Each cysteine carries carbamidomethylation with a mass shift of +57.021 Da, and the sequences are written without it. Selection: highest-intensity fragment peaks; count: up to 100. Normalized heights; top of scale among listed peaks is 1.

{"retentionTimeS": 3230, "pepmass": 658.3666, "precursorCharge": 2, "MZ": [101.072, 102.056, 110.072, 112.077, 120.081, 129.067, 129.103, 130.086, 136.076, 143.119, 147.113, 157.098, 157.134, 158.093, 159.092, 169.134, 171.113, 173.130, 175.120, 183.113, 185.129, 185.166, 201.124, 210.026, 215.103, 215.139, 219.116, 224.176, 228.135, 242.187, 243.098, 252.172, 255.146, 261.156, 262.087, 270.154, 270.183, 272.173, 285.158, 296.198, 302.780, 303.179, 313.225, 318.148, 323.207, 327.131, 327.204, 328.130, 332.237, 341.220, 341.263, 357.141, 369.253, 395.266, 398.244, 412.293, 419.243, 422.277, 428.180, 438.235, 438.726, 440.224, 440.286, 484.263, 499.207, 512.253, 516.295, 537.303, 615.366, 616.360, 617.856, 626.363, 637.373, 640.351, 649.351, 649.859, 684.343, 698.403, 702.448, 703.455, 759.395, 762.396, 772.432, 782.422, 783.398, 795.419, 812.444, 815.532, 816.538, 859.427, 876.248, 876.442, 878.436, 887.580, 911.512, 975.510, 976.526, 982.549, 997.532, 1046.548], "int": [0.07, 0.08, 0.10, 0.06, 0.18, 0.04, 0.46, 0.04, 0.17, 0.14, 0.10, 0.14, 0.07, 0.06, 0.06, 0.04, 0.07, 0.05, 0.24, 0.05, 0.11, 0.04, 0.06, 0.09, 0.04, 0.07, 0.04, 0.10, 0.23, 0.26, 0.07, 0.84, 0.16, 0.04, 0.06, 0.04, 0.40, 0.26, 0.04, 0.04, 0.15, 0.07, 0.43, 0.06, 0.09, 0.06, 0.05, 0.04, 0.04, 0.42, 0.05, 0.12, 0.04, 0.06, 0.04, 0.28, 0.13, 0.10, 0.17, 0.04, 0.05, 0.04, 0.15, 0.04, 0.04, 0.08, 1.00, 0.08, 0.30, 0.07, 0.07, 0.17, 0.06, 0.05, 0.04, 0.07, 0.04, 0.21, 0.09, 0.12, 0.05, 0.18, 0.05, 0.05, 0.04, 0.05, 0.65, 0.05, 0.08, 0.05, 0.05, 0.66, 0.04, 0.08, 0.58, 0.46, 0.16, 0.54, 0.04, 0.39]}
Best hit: [+27.9949]-KLAVNM[+15.9949]VPFPR, probability 75%; alternatively K[+27.9949]LAVNM[+15.9949]VPFPR, probability 10%
Neutral mass: 1314.719 Da
Peaks accounted for for the leading candidate: {"120.081": "immonium F", "129.103": "a1", "143.119": "int. AV-CO", "157.098": "b1", "157.134": "int. LA-CO", "158.093": "y1-NH3", "171.113": "int. AV", "175.120": "y1", "185.129": "int. LA", "242.187": "a2", "252.172": "b2-H2O", "255.146": "y2-NH3", "262.087": "int. NM[+15.9949]", "270.183": "b2", "272.173": "y2", "285.158": "int. AVN", "313.225": "a3", "323.207": "b3-H2O", "341.220": "b3", "398.244": "int. LAVN", "412.293": "a4", "419.243": "y3", "422.277": "b4-H2O", "438.726": "y7^2", "440.286": "b4", "516.295": "y4", "537.303": "b5-NH3", "615.366": "y5", "626.363": "prec-CH4SO^2", "637.373": "b6-CH4SO", "649.859": "prec-NH3^2", "684.343": "b6-NH3", "698.403": "y6-CH4SO", "762.396": "y6", "782.422": "b7-H2O", "812.444": "y7-CH4SO", "876.442": "y7", "911.512": "y8-CH4SO", "975.510": "y8", "982.549": "y9-CH4SO", "1046.548": "y9"}

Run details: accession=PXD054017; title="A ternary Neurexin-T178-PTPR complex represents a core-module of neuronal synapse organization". The study covers Mus musculus and Rattus norvegicus. The sample was digested using trypsin. Fragmentation type: HCD.